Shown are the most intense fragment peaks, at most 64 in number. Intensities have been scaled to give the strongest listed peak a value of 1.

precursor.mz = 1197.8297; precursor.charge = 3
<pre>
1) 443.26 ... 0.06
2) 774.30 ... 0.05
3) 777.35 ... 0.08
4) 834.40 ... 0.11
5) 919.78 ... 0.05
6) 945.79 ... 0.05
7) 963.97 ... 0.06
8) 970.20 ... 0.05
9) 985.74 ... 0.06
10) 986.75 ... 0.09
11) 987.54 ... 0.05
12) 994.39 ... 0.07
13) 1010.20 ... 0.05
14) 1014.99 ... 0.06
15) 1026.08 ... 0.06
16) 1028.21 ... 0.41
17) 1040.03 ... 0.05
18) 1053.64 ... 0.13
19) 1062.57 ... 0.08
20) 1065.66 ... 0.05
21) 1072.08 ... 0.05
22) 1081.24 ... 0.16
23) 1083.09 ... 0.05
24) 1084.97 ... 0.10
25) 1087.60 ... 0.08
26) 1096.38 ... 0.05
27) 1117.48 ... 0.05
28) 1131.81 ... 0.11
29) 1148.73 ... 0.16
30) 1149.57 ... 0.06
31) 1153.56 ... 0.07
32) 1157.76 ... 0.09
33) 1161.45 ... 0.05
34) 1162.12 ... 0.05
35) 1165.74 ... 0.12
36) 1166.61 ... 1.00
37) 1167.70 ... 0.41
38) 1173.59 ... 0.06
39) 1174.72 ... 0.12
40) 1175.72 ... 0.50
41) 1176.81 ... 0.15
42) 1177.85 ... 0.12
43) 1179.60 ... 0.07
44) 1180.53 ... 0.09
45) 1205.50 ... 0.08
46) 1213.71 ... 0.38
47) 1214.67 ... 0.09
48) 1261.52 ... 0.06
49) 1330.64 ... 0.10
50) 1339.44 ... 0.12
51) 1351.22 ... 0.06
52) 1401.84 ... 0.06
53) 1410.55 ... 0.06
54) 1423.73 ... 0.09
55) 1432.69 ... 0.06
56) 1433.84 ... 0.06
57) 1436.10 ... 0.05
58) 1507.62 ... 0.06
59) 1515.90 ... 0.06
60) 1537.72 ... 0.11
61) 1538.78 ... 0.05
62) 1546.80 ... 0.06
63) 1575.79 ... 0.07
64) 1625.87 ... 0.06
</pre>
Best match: SLLESEDC(triox)KLPC(cam)NPC(cam)ATTNASGNSC(cam)GPC(cam)GTSQK
P(correct): 0.35
Measured neutral mass: 3590.467 Da
Labelled peaks: 443.26 [b4] | 774.30 [b7] | 777.35 [y7] | 834.40 [y8] | 994.39 [y9] | 1028.21 [y20 2+] | 1053.64 [b9] | 1081.24 [y10] | 1084.97 [y21 2+] | 1148.73 [b10-H2O] | 1166.61 [b10] | 1167.70 [b10 isotope] | 1213.71 [y23 2+] | 1339.44 [y13] | 1410.55 [y14] | 1423.73 [b12] | 1507.62 [y15-NH3] | 1537.72 [b13] | 1538.78 [b13 isotope] | 1625.87 [y16]

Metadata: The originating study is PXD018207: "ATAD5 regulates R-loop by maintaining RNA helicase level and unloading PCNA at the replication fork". The biological source of the sample is Homo sapiens. Sample details: strain: HEK293T; material: nuclear extract; extract: Strep-Tactin pull-down. Enzyme used for proteolysis: trypsin. MS/MS on Orbitrap Fusion Lumos, fragmentation by CID. Fragments were measured at unit resolution, so match them within 0.5 m/z.